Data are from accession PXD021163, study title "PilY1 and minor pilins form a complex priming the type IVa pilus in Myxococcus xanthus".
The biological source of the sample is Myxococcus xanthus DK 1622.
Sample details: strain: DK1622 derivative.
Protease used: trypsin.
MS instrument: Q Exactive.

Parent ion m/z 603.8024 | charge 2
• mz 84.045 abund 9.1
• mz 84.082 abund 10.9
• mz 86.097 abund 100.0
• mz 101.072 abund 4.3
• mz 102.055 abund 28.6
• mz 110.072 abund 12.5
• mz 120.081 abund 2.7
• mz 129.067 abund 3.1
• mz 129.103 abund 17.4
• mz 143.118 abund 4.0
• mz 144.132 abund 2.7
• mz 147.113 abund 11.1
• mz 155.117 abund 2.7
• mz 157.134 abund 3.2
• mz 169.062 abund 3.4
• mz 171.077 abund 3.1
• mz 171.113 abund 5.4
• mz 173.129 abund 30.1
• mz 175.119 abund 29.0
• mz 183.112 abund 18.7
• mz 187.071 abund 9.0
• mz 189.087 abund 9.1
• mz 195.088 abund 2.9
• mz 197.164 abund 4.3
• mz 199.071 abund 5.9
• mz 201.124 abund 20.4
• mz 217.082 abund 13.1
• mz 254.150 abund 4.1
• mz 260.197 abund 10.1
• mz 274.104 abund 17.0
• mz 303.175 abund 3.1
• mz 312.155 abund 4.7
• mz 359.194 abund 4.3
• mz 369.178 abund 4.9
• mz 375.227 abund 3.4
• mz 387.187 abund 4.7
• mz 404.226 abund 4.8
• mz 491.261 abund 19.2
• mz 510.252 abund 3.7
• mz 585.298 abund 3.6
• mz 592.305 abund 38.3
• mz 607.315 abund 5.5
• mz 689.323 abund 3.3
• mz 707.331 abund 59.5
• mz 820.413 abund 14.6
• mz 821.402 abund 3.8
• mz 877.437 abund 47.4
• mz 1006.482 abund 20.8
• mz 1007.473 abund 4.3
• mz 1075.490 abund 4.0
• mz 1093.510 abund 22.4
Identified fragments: [(175.119, "y1"), (303.175, "y2"), (404.226, "y3"), (491.261, "y4"), (592.305, "y5"), (707.331, "y6"), (820.413, "y7"), (877.437, "y8"), (1006.482, "y9"), (1093.510, "y10"), (201.124, "b2"), (387.187, "b4"), (689.323, "y6-H2O"), (1075.490, "y10-H2O"), (183.112, "b2-H2O"), (312.155, "b3-H2O"), (369.178, "b4-H2O"), (173.129, "a2"), (359.194, "a4"), (143.118, "internal-GL-CO"), (169.062, "internal-EG-H2O"), (171.077, "internal-TS-H2O"), (171.113, "internal-GL"), (187.071, "internal-EG"), (189.087, "internal-TS"), (199.071, "internal-SE-H2O"), (217.082, "internal-SE"), (274.104, "internal-SEG"), (84.045, "immonium E-H2O"), (86.097, "immonium L/I"), (101.072, "immonium Q"), (102.055, "immonium E")]
Peptide: LSEGLDTSTQR, 99%
Elemental formula: C48H83N15O21
Monoisotopic mass: 1205.5888 Da
Error: +1.2 ppm
Explained intensity: 83%
Bond coverage: 10 of 10
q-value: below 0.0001
Protein match: Transcriptional regulator, TetR family (MXAN_2871, Q1D8E1)
Protein positions: 170-180
Neutral mass: 1205.590 Da
Stretches of unproven order: none